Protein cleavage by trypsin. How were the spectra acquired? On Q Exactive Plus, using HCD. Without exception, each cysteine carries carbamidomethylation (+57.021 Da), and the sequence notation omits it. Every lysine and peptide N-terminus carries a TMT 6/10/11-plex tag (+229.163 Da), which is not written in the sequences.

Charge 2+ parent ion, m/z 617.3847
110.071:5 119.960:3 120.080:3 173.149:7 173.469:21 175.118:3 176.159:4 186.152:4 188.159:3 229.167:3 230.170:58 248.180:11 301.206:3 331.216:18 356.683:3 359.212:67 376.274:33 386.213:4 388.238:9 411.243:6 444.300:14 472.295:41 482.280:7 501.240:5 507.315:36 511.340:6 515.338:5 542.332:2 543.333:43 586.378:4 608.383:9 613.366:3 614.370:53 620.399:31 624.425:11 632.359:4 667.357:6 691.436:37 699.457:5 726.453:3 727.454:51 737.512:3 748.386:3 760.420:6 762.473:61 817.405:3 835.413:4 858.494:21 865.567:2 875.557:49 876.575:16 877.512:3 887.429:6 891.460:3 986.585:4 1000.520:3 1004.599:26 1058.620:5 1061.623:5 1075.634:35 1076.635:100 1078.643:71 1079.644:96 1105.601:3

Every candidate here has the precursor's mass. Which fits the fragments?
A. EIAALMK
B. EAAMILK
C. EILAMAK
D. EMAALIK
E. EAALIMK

Choose A, EIAALMK. Matches (b and y ions) = 12 for A, 4 for B, 6 for C, 4 for D and 8 for E.

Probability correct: 99%
Interpreted peaks:
ion	m/z
tag ion	230.17
a1	331.22
b1	359.21
y1	376.27
a2	444.30
b2	472.30
y2	507.32
a3	515.34
b3	543.33
a4	586.38
prec-H2O++	608.38
b4	614.37
y3	620.40
y4	691.44
a5	699.46
b5	727.45
y5	762.47
b6	858.49
y6	875.56